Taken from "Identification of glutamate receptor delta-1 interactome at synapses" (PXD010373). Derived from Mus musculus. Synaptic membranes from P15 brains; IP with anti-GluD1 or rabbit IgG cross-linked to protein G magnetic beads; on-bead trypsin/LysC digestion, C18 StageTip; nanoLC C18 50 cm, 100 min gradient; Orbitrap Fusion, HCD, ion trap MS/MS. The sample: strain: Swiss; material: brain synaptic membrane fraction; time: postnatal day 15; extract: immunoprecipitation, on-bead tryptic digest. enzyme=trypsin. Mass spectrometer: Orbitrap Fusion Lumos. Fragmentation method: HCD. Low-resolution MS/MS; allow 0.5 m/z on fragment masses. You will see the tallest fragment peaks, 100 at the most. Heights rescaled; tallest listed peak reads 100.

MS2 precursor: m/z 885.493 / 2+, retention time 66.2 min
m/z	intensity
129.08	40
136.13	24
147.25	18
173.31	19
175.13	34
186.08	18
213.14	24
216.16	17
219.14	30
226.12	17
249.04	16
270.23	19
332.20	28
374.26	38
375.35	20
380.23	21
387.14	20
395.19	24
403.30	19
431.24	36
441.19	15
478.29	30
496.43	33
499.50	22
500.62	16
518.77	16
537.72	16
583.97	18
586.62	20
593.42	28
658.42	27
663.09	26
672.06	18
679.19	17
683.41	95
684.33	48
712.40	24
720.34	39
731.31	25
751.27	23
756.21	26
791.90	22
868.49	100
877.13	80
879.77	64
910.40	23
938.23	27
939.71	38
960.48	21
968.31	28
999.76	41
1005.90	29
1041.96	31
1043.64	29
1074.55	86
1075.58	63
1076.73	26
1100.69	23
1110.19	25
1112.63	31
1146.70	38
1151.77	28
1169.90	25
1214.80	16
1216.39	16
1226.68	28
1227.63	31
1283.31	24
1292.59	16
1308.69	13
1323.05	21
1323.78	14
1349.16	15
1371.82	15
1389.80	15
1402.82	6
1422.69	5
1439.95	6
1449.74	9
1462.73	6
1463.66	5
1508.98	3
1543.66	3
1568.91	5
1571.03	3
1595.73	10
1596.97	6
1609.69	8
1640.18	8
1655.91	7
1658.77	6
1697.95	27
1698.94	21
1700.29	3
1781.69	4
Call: FAIVLNAMNLPPDKAR
Chance of being right: 99%
Share of listed intensity explained: 22%
Bond coverage: 9 of 15
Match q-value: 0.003
Species: Mus musculus
Stretches of unproven order: F1-A2, A7-M8, N9-L10, P11-D13, K14-A15
Peaks accounted for: 175.13 y1 | 374.26 y3 | 683.41 y6 | 910.40 y8 | 1112.63 y10 | 1226.68 y11 | 720.34 y13++ | 219.14 b2 | 332.20 b3 | 431.24 b4 | 658.42 b6 | 712.40 b7-NH3 | 403.30 a4 | 684.33 y6 isotope